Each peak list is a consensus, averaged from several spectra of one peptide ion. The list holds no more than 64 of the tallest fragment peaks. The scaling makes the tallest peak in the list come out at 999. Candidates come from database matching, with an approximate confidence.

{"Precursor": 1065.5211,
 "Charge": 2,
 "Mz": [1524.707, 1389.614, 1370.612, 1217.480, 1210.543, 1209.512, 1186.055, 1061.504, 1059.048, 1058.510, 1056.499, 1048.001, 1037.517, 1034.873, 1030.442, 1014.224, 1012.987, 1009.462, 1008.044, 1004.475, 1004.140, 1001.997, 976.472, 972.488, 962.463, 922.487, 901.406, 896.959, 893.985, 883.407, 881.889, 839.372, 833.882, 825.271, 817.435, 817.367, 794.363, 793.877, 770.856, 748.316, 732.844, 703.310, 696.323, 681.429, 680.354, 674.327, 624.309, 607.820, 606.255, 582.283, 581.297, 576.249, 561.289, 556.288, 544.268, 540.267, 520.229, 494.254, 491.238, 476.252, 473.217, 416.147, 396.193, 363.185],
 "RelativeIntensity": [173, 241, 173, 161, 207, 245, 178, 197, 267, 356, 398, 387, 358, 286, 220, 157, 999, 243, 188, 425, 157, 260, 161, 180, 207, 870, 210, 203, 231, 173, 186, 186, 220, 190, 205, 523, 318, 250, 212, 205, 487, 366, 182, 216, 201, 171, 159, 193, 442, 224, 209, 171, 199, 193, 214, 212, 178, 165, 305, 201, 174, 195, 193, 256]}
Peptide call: GHLSVSDLLDYINPDQESK, probability 99%
Modified residues: none
Calculated mass: 2129.0277 Da
Matched intensity: 27%
Bonds covered: 10 of 18
Stretches of unproven order: G1-V5, Y11-I12, E17-K19
Annotation: 363.185 [y3]; 473.217 [y4-H2O]; 476.252 [b5-H2O]; 491.238 [y4]; 494.254 [b5]; 581.297 [b6]; 606.255 [y5]; 696.323 [b7]; 703.310 [y6]; 817.367 [y7]; 922.487 [b9]; 1037.517 [b10]; 1056.499 [prec-H2O^2]

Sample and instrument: The sample material stems from Zea mays. Spectra were acquired by CID fragmentation.